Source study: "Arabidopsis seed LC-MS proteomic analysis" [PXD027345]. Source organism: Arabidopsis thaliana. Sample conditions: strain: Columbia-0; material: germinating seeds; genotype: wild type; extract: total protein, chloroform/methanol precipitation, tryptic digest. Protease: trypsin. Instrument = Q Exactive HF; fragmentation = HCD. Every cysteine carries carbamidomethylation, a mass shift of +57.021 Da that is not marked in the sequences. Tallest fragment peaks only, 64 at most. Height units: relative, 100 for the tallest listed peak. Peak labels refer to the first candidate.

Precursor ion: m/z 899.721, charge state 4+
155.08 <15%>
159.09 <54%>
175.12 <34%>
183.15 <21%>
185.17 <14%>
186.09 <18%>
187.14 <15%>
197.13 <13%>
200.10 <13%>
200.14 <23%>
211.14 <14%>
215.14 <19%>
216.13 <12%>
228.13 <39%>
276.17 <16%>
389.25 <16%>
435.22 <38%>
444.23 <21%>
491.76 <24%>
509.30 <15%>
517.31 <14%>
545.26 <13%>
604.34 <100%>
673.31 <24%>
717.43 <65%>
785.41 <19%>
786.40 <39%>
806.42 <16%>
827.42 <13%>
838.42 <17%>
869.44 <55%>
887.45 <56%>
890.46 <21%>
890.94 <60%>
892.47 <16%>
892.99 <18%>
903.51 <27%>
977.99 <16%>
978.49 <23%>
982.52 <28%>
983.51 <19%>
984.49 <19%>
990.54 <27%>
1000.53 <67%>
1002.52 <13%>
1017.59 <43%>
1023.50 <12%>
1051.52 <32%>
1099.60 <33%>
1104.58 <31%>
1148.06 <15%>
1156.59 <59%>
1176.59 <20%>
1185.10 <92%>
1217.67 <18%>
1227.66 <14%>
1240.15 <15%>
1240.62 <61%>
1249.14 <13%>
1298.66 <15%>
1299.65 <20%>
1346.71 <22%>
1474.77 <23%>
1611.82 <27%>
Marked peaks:
y1	175.12
y2	276.17
y3	389.25
y4	517.31
y5	604.34
y6	717.43
y7	903.51
y8	990.54
y9	1104.58
y10	1217.67
y11	1346.71
y12	1474.77
y13	1611.82
y13^2	806.42
y16^2	977.99
y17^2	1051.52
y19^2	1156.59
y20^2	1185.10
y22^2	1298.66
b2	216.13
b5	545.26
b6	673.31
b7	786.40
b8	887.45
b8^2	444.23
b9	1000.53
b10	1099.60
b11	1227.66
b23^3	869.44
y20-17^2	1176.59
y21-17^2	1240.62
b8-18^2	435.22
b9-18	982.52
b9-17	983.51
b9-18^2	491.76
int(GP)	155.08
int(PL-28)	183.15
int(QG)	186.09
int(LT-28)	187.14
int(LT-18)	197.13
int(AQ)	200.10
int(VQ-28)	200.14
int(PL)	211.14
int(LT)	215.14
int(VQ)	228.13
imm. W	159.09
y16^2 iso1	978.49
Top candidate: SKEEAQLTIVQGPLFDEVHQELNSWISQITR (confident, 99%)
PTMs: none
Chemical formula: C159H251N43O52
Calculated monoisotopic mass: 3594.8318 Da
Matched intensity: 81%
Measured neutral mass: 3594.855 Da